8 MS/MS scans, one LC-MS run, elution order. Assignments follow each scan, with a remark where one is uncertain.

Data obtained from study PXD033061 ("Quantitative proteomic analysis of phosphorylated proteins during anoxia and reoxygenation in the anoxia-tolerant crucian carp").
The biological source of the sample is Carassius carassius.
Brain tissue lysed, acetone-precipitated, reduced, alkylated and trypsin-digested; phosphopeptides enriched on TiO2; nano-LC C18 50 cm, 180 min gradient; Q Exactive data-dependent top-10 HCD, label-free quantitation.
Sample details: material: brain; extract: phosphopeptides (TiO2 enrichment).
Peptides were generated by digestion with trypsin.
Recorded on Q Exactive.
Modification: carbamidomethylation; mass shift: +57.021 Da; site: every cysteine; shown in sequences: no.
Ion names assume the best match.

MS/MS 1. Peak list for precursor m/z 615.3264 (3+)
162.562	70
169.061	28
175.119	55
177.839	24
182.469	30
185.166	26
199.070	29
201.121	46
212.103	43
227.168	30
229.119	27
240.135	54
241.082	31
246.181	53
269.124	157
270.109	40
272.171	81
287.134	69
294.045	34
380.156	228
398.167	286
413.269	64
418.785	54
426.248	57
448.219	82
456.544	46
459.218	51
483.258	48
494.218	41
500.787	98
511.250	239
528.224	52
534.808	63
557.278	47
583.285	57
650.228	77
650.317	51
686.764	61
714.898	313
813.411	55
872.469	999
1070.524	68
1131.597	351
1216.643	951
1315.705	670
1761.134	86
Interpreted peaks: 169.061 = b2-H2O+, 246.181 = y2+, 269.124 = GTQ-H2O internal, 270.109 = b3-H2O+, 287.134 = GTQ internal, 398.167 = b4-H2O+, 500.787 = y9++, 511.250 = b5-H2O+, 650.317 = b12++, 714.898 = y13++, 872.469 = y8+, 1216.643 = y11+, 1315.705 = y12+
Likeliest peptide: EGTQLVSEKPETEAVVK
Confidence: 90%

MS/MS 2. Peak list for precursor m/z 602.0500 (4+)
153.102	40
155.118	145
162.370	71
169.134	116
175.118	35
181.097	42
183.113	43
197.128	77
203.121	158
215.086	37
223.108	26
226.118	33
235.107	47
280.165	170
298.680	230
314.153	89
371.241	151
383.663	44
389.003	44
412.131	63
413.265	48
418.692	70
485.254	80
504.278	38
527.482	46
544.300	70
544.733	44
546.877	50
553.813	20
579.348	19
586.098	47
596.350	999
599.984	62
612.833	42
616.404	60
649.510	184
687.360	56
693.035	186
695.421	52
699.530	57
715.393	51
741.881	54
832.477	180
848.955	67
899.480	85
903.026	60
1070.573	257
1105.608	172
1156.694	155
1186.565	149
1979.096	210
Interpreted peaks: 169.134 = PV-CO internal, 175.118 = y1+, 197.128 = PV internal, 203.121 = a2+, 226.118 = PQ internal, 298.680 = y5++, 314.153 = b3-H3PO4+, 371.241 = y3+, 412.131 = b3+, 596.350 = y5+, 599.984 = y16+++, 695.421 = y6+, 832.477 = y7+, 848.955 = y15++, 899.480 = y16++, 1156.694 = y10+
Likeliest peptide: VMT[+79.9663]PVTSGKTS[+79.9663]PVKHVPQPVR
Confidence: 60%
Alternative assignments: VMT[+79.9663]PVTS[+79.9663]GKTSPVKHVPQPVR (15%); VMT[+79.9663]PVTSGKT[+79.9663]SPVKHVPQPVR (10%)

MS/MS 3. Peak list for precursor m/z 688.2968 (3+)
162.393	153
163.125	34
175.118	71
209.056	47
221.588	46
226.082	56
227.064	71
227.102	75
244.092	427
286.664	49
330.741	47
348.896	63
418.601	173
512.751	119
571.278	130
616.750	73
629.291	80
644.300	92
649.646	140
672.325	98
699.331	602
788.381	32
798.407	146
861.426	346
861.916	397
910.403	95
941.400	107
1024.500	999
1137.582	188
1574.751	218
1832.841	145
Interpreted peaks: 175.118 = y1+, 226.082 = b2-H2O+, 227.064 = b2-NH3+, 227.102 = PE internal, 244.092 = b2+, 512.751 = y8++, 571.278 = y4+, 672.325 = y11-H3PO4++, 699.331 = y5+, 798.407 = y6+, 910.403 = y15++, 941.400 = b9-H3PO4+, 1024.500 = y8+, 1137.582 = y9+, 1574.751 = y14-H3PO4+
Likeliest peptide: DQFGSSHS[+79.9663]LPEVQQHMR
Confidence: 35%
Alternative assignments: DQFGS[+79.9663]SHSLPEVQQHMR (35%); DQFGSS[+79.9663]HSLPEVQQHMR (25%)

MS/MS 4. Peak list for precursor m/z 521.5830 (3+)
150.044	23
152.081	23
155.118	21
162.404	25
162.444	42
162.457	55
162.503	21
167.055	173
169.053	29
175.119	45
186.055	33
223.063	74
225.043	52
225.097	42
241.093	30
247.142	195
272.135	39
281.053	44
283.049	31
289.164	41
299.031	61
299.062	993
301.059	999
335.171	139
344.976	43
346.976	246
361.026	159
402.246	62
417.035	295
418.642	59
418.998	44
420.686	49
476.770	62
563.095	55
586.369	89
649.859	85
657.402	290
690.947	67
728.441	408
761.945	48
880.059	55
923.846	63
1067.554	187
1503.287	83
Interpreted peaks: 175.119 = y1+, 272.135 = y2-NH3+, 289.164 = y2+, 402.246 = y3+, 476.770 = y9++, 586.369 = y5+, 657.402 = y6+, 728.441 = y7+, 1067.554 = y10+
Likeliest peptide: QS[+79.9663]SLDSHAAALLNR
Confidence: 55%
Alternative assignments: QSS[+79.9663]LDSHAAALLNR (40%)

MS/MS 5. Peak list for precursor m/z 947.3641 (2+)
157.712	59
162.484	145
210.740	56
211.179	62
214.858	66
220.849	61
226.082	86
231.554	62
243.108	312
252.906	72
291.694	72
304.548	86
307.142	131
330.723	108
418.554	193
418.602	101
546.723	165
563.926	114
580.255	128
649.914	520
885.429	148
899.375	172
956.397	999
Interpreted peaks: 226.082 = b3-NH3+, 243.108 = b3+, 307.142 = y2+, 580.255 = y4+, 899.375 = y7+, 956.397 = y8+
Likeliest peptide: NGAM[+15.9949]CSDSVGGFDCICK
Confidence: 90%

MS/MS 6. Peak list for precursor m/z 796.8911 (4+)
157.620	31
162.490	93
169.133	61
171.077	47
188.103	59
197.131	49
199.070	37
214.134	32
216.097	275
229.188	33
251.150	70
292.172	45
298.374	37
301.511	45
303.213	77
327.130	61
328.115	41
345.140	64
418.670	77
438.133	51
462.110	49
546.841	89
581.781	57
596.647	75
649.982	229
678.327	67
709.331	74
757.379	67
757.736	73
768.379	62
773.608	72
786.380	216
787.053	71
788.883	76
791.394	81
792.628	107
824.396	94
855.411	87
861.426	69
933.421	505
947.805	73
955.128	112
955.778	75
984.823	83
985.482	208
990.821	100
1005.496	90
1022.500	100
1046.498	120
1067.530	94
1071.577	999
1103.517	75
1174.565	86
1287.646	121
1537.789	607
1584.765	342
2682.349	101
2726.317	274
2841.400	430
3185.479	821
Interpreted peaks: 188.103 = a2+, 199.070 = b2-NH3+, 216.097 = b2+, 327.130 = b3-H2O+, 328.115 = b3-NH3+, 345.140 = b3+, 596.647 = y15+++, 709.331 = y6+, 757.379 = y19+++, 768.379 = y26++++, 786.380 = y20+++, 792.628 = parent-NH3++++, 824.396 = b14++, 933.421 = y8+, 1046.498 = y9+, 1174.565 = y10+, 1287.646 = y11+, 1537.789 = y13+
Likeliest peptide: NTELEQLSHTEDHLHLLQIHSSLCSSR
Confidence: 90%

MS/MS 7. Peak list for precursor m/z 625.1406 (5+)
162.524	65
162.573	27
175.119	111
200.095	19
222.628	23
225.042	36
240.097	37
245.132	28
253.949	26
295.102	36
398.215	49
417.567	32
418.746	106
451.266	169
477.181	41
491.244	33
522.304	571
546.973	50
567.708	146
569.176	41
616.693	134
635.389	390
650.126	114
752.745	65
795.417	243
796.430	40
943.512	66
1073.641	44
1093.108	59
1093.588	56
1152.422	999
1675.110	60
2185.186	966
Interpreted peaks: 175.119 = y1+, 398.215 = y6++, 451.266 = y3+, 522.304 = y4+, 635.389 = y5+, 752.745 = b21+++, 795.417 = y6+, 1073.641 = b10+, 1093.108 = b20++, 2185.186 = b20+
Likeliest peptide: GNKPVHTILLNPHVHLIGEDAACIAYIR
Confidence: 90%

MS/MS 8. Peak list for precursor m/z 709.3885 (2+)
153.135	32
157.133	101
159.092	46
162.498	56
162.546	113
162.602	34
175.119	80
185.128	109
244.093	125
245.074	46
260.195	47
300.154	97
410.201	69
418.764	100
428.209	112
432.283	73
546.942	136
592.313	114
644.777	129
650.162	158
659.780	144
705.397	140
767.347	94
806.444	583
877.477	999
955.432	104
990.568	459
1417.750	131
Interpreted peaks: 157.133 = a2+, 185.128 = b2+, 244.093 = DQ internal, 260.195 = y2+, 300.154 = b3+, 410.201 = b4-H2O+, 428.209 = b4+, 432.283 = y4+, 592.313 = y5+, 705.397 = y6+, 806.444 = y7+, 877.477 = y8+, 990.568 = y9+
Likeliest peptide: LADQLATLCATLK
Confidence: 99%